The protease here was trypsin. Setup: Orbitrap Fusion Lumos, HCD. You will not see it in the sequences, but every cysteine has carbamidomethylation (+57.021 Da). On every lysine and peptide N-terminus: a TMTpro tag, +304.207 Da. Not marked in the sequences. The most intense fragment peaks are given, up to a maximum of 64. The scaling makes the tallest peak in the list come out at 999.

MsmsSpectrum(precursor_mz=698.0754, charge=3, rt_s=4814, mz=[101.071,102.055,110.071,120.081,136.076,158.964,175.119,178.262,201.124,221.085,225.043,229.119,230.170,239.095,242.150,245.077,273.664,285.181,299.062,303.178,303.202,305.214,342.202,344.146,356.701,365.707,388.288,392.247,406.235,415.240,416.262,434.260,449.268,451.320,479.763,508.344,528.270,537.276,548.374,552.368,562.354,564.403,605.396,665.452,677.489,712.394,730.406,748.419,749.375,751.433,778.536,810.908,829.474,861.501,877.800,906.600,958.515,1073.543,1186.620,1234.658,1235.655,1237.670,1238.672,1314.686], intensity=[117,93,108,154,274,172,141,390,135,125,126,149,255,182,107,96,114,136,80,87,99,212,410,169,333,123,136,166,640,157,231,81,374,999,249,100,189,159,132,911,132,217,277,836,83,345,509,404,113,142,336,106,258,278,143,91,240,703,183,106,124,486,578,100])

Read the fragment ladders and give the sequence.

For the precursor at m/z 698.0754 in charge state 3+, the neutral mass is 2091.204 Da.

y series, read from the C-terminus, starting from water plus a proton (19.018):
y1 451.320: +432.302 = K(+304.21)
y2 552.368: +101.048 = T
y3 665.452: +113.084 = L/I
y4 778.536: +113.084 = L/I
y5 906.600: +128.064 = Q
Intact peptide (MH+) less the final y ion: 1185.61 = a gap (residues unknown)

We read the b series from the N-terminus, starting from a proton (1.007):
b1 392.247: +391.240 = S with the terminal +304.21
b2 449.268: +57.021 = G
b(n) 730.406: +281.138 = a gap (residues unknown)
b(n) 829.474: +99.068 = V
b(n) 958.515: +129.041 = E
b(n) 1073.543: +115.028 = D
b(n) 1186.620: +113.077 = L/I
b(n) 1314.686: +128.066 = Q

Combined: SG<281.138>VEDLQLLTK. These steps give only the mass of each gap. Each L may be isoleucine.

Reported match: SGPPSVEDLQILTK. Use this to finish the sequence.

The gap of 281.138 is PPS, calculated 281.138.
The whole peptide comes to 2091.207 Da, against 2091.204 measured.

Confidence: very high, 99%
Fragment ions:
101.07  immonium Q
102.06  immonium E
305.21  tag ion
344.15  VED internal
392.25  b1
449.27  b2
451.32  y1
552.37  y2
665.45  y3
712.39  b5-H2O
730.41  b5
778.54  y4
829.47  b6
906.60  y5
958.52  b7
1073.54  b8
1186.62  b9
1314.69  b10